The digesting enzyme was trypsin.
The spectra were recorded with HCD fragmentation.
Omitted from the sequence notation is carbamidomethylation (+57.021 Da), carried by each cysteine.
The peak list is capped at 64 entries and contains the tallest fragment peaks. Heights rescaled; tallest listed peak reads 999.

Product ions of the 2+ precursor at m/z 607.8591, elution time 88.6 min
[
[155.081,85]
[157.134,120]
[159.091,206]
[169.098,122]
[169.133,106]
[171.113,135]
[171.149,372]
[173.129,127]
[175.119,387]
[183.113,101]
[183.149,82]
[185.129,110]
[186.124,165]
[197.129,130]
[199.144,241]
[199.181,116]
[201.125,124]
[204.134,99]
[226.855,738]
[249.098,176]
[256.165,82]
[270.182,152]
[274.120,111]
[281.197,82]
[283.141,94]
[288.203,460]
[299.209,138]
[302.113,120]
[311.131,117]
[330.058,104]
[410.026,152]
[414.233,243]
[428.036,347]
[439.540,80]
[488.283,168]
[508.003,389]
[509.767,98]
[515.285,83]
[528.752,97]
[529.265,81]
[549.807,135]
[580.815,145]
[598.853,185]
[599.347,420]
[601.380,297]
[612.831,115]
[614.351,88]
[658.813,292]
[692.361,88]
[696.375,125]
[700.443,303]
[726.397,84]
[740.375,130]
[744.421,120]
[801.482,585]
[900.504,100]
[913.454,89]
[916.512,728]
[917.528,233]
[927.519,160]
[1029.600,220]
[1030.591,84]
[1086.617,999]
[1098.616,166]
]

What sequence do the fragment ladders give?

Precursor m/z 607.8591 at 2+ works out to 1213.704 Da neutral mass.

y series, C-terminal residue first, counted from water plus a proton (19.018):
y1 175.119: +156.101 = R
y2 288.203: +113.084 = L/I
y4 488.283: +200.080 = a gap (could be A + E, in either order)
y6 700.443: +212.160 = a gap (could be L/I + V, in either order)
y7 801.482: +101.039 = T
y8 916.512: +115.030 = D
y9 1029.600: +113.088 = L/I
y10 1086.617: +57.017 = G
Gap between the last y ion and the whole peptide (MH+): 128.09 = K

b series, read from the N-terminus, beginning at a proton (1.007):
b2 186.124: +185.117 = a gap (could be G + K, in either order)
b3 299.209: +113.085 = L/I
b4 414.233: +115.024 = D
b5 515.285: +101.052 = T
b6 614.351: +99.066 = V
b(n) 927.519: +313.168 = a gap that this step does not resolve
MH+ minus water minus the last b ion: 269.18 = a gap (could be L/I + R, in either order)

Given the precursor mass, the b ion at 614.351 and the y ion at 488.283 break bonds that are 113.08 apart: L/I

These singly charged ions give only part of the sequence: KGLDTVL[200.080 Da]LR. Any L could be I.

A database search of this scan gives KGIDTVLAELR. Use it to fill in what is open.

200.080 Da is AE, whose residues add up to 200.080.
The whole peptide comes to 1213.703 Da, against 1213.704 measured.

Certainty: 99%
Matched peaks: y10 = 1086.617, y8 = 916.512, y7 = 801.482, y2 = 288.203, precursor-NH3²⁺ = 599.347, y1 = 175.119, y6 = 700.443, b4 = 414.233, y9 = 1029.600, precursor-H2O²⁺ = 598.853, y4 = 488.283, b2 = 186.124, b9 = 927.519, b3 = 299.209, int GI = 171.113, int TV-CO = 173.129, int TV = 201.125, b2-NH3 = 169.098, int LA-CO = 157.134, int LA = 185.129, int TV-H2O = 183.113, b6 = 614.351, b5 = 515.285, b3-H2O = 281.197